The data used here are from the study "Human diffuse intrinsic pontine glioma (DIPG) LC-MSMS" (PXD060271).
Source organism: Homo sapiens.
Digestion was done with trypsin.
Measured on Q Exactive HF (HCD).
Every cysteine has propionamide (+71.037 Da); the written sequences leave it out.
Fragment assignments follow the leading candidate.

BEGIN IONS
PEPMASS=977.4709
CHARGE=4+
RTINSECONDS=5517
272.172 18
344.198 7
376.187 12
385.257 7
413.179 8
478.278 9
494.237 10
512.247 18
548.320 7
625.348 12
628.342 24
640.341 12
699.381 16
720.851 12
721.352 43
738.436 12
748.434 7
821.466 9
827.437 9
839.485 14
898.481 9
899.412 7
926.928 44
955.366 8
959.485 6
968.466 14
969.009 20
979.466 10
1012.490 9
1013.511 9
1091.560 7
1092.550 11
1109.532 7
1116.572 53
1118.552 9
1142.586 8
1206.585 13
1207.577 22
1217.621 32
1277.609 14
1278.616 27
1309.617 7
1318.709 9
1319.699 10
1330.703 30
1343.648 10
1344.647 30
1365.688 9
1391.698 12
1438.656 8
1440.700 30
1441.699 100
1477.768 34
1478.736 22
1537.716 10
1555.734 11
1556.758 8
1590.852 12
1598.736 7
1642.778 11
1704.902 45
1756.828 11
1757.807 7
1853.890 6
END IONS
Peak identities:
* 628.342 = y5
* 699.381 = y6 +A
* 827.437 = y7 +Q
* 898.481 = y8 +A
* 1013.511 = y9 +D
* 926.928 = y17(2+)
* 899.412 = b9
* 1012.490 = b10 +I
* 1598.736 = b15
Proposed peptide: VEEADGGLQINVDEEPFVLPPAGEMEQDAQAPDLQR, probability 90%
Modified residues: none; Theoretical neutral mass: 3905.8265 Da; Intensity explained: 13%; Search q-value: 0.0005; Protein: 28S rRNA (cytosine(4447)-C(5))-methyltransferase (NOP2, P46087); Position in protein: 203-238; Species: Homo sapiens; Residues whose order the peaks leave open: V1-Q9, N11-E15, P16-L19, P20-Q27, P32-R36